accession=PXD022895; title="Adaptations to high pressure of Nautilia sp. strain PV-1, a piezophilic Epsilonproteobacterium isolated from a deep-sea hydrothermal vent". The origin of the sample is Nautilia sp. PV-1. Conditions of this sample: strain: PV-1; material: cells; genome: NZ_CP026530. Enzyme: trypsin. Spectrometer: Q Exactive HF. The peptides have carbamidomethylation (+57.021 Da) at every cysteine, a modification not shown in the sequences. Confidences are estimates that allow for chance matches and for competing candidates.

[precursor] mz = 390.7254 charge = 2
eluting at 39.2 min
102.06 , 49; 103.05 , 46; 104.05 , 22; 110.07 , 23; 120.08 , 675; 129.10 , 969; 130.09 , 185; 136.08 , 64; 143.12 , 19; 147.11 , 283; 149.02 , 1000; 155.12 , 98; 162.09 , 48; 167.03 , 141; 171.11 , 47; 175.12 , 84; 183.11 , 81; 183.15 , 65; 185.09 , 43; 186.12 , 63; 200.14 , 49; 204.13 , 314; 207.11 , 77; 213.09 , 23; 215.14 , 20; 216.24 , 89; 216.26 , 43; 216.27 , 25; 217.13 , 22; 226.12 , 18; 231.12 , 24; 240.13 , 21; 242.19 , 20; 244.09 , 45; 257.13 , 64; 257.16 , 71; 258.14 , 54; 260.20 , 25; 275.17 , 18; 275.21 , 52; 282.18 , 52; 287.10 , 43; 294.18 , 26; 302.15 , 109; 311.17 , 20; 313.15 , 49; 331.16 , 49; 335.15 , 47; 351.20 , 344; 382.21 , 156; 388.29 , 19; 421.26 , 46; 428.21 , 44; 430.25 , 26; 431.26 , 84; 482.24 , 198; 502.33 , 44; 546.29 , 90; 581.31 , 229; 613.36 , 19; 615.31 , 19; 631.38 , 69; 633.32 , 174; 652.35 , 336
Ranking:
#1 KAVMFGK	0.99
PTMs: none | Chemical formula: C36H61N9O8S | Share of listed intensity explained: 58% | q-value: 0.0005 | Observed mass: 779.436 Da | Order taken from the database: none
Explained peaks: [(104.05, "imm. M"), (120.08, "imm. F"), (129.10, "y1-18"), (130.09, "y1-17"), (143.12, "int AV-28"), (147.11, "y1"), (171.11, "int AV"), (183.11, "b2-17"), (186.12, "y2-18"), (200.14, "b2"), (204.13, "y2"), (207.11, "b4-17^2+"), (231.12, "int VM"), (282.18, "b3-17"), (302.15, "int AVM"), (351.20, "y3"), (382.21, "precursor-17^2+"), (430.25, "b4"), (482.24, "y4"), (581.31, "y5"), (652.35, "y6")]